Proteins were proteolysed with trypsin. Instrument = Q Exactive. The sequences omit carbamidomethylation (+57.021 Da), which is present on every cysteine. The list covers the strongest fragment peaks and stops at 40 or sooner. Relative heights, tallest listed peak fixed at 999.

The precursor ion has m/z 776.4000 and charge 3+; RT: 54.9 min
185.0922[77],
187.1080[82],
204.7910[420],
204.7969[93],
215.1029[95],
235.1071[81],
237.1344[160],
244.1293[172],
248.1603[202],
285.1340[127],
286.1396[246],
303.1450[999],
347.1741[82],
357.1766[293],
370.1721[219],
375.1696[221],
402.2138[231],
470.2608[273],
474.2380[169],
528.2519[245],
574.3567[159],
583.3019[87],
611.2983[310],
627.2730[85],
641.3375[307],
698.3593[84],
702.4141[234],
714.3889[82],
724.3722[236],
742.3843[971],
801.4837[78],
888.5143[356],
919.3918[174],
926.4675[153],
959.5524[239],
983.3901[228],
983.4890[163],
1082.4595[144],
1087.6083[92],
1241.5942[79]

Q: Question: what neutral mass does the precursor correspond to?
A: By the relation M = (m/z − 1.00728) × 3, M is 2326.178 Da.

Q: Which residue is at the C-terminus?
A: K, lysine.

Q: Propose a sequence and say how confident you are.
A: RNQELTPSGQEQASVQNLVTK
Probability correct: 90%

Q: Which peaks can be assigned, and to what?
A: y2 248.1603, y5 574.3567, y6 702.4141, y7 801.4837, y8 888.5143, y9 959.5524, y10 1087.6083, b4 528.2519, b5 641.3375, b6 742.3843, b8 926.4675, b9 983.4890, b6-18 724.3722, a6 714.3889, internal TPS 286.1396, internal PSGQ 370.1721, internal PSGQEQ 627.2730